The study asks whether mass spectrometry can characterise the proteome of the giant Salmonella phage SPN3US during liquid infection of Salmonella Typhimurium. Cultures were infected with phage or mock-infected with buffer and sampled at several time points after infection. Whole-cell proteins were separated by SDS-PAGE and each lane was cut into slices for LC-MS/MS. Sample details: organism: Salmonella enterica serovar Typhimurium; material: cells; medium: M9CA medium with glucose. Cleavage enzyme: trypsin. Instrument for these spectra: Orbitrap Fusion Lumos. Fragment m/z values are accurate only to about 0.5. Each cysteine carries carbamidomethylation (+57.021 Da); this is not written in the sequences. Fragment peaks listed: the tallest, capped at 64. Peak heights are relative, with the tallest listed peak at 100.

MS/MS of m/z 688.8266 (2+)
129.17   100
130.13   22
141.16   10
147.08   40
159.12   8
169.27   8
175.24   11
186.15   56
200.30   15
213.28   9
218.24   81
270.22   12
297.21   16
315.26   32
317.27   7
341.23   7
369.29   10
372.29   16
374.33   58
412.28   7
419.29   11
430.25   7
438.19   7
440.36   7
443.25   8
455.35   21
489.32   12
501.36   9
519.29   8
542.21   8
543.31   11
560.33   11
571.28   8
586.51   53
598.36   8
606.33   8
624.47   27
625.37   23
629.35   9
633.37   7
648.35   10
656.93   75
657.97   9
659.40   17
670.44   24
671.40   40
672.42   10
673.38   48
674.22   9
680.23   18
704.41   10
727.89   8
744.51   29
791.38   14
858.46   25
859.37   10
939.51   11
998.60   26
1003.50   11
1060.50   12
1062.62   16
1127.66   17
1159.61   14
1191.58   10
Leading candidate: GKEGM(ox)NASPDGVAK
Confidence: high, 99%
Molecular formula: C55H93N17O22S
Mass error: -1.1 ppm
Intensity explained: 57%
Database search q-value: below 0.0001
Neutral mass: 1375.639 Da
Assignments: 129.17 (y1-H2O), 147.08 (y1), 169.27 (b2-NH3), 186.15 (b2), 200.30 (y2-H2O), 218.24 (y2), 297.21 (b3-H2O), 315.26 (b3), 317.27 (y3), 372.29 (b4), 374.33 (y4), 489.32 (y5), 501.36 (b5-H2O), 519.29 (b5), 586.51 (y6), 633.37 (b6), 673.38 (y7), 674.22 (y7 M+1), 704.41 (b7), 744.51 (y8), 791.38 (b8), 858.46 (y9), 859.37 (y9 M+1), 1003.50 (b10), 1060.50 (b11), 1062.62 (y11), 1159.61 (b12), 1191.58 (y12)